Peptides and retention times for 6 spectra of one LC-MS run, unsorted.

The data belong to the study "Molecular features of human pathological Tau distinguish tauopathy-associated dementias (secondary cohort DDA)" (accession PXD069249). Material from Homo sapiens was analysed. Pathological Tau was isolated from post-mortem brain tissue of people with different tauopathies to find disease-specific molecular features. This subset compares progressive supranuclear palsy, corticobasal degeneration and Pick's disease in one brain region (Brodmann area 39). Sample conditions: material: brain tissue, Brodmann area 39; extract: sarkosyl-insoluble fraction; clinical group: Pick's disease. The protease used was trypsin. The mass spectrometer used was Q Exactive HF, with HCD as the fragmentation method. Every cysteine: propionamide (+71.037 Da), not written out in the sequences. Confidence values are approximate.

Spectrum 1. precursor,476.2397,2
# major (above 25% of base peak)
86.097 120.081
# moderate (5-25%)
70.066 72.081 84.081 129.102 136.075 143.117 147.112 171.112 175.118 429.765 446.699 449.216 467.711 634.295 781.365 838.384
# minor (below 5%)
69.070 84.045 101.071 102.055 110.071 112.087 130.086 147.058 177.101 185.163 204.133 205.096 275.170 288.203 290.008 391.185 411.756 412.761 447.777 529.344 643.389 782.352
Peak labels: y1 +K at 147.112, y2 +G at 204.133, y3 +A at 275.170, y4 +C at 449.216, y6 +GQ at 634.295, y7 +F at 781.365, y7(2+) at 391.185, y8 +G at 838.384, b2 +IG at 171.112, y1-H2O at 129.102, y1-NH3 at 130.086, a2 at 143.117, internal-GF-CO at 177.101, internal-GF at 205.096, immonium Q-NH3 at 84.045, immonium K-NH3 at 84.081, immonium L/I at 86.097, immonium Q at 101.071, immonium F at 120.081
Leading candidate: IGFGQCAGK 0.99
Retention time: 19.9 min

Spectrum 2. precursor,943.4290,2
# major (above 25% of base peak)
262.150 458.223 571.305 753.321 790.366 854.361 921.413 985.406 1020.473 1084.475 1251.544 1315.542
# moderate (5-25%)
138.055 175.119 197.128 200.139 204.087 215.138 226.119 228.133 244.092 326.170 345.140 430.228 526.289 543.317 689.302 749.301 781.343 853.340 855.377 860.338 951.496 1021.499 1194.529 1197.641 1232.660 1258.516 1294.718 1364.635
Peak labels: y1 +R at 175.119, y2 +S at 262.150, y7 at 753.321, y8 +T at 854.361, y9 +M at 985.406, y10 +V at 1084.475, y11 +C at 1258.516, y12 +G at 1315.542, b2 +IT at 215.138, b4 +EN at 458.223, b5 +I at 571.305, y8-CH4SO at 790.366, y9-CH4SO at 921.413, y10-CH4SO at 1020.473, y11-CH4SO at 1194.529, y12-CH4SO at 1251.544, y13-CH4SO at 1364.635, b2-H2O at 197.128, b3-H2O at 326.170, a4 at 430.228, a5 at 543.317, internal-NI-CO at 200.139, internal-NI at 228.133, internal-EN at 244.092, internal-TEN at 345.140
Leading candidate: ITENIGCVMTGM[+15.9949]TADSR 0.99
Retention time: 48.4 min

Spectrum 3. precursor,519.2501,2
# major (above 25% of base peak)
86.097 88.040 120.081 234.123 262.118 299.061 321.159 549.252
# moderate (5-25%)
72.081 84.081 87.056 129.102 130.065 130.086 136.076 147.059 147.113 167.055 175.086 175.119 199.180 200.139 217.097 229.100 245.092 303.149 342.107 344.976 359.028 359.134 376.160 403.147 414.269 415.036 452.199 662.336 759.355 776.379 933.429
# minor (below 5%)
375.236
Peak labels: y1 +K at 147.113, y2 +C at 321.159, y3 +M at 452.199, y4 +P at 549.252, y5 +L at 662.336, y6 +N at 776.379, b2 +NF at 262.118, b3 +N at 376.160, y1-H2O at 129.102, y1-NH3 at 130.086, y2-H2O at 303.149, y6-NH3 at 759.355, b2-NH3 at 245.092, b3-NH3 at 359.134, a1 at 87.056, a2 at 234.123, internal-PM at 229.100, internal-PMC at 403.147, immonium K-NH3 at 84.081, immonium L/I at 86.097, immonium F at 120.081
Leading candidate: NFNLPMCK 0.99
Retention time: 48.7 min

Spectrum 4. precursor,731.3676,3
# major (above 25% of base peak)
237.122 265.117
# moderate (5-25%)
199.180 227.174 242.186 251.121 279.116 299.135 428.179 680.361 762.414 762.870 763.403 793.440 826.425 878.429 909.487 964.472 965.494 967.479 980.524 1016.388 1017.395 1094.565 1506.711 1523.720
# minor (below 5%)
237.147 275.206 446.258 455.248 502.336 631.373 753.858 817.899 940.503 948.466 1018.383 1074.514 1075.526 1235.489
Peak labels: y2 +KK at 275.206, y4 +NL at 502.336, y5 +E at 631.373, y6 +M at 762.414, y7 +F at 909.487, y7(2+) at 455.248, y8 +A at 980.524, y9 +N at 1094.565, y13 at 1523.720, y14(2+) +K at 826.425, b2 +TY at 265.117, b3 +Y at 428.179, b8 at 967.479, y13-NH3 at 1506.711, y13-NH3(2+) at 753.858, y14-NH3(2+) at 817.899, a2 at 237.122, internal-LK at 242.186, internal-FM-CO at 251.121, internal-FM at 279.116, internal-PSN at 299.135
Leading candidate: TYYLKPSNMNAFMENLKK 0.99
Retention time: 68.8 min

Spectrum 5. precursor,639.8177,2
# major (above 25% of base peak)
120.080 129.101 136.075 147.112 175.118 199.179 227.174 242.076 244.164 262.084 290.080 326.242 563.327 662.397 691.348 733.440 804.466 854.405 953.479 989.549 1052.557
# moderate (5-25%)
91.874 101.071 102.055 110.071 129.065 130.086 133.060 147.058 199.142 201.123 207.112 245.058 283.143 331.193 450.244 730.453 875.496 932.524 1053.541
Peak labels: y1 +R at 175.118, y4 +GAF at 450.244, y5 +L at 563.327, y6 +V at 662.397, y7 +A at 733.440, y8 +A at 804.466, y9 +A at 875.496, y10 +G at 932.524, y11 +G at 989.549, b2 +DC at 290.080, a2 at 262.084, immonium F at 120.080
Leading candidate: DCGGAAAVLGAFR 0.99
Retention time: 69.7 min

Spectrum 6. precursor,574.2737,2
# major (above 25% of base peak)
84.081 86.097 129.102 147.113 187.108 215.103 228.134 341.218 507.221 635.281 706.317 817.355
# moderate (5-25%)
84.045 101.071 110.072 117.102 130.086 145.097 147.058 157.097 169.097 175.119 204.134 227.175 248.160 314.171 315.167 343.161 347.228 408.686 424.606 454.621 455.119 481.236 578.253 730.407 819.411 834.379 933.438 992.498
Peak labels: y1 +K at 147.113, y2 +G at 204.134, y4 +CE at 507.221, y5 +A at 578.253, y6 +G at 635.281, y7 +A at 706.317, y8 +Q at 834.379, y9 +V at 933.438, b2 +VD at 215.103, b3 +V at 314.171, y1-H2O at 129.102, y1-NH3 at 130.086, y3-H2O at 315.167, y8-NH3 at 817.355, y8-H2O(2+) at 408.686, a2 at 187.108, internal-VQ at 228.134, internal-DVQ at 343.161, immonium E-H2O at 84.045, immonium K-NH3 at 84.081, immonium Q at 101.071
Leading candidate: VDVQAGACEGK 0.99
Retention time: 10.9 min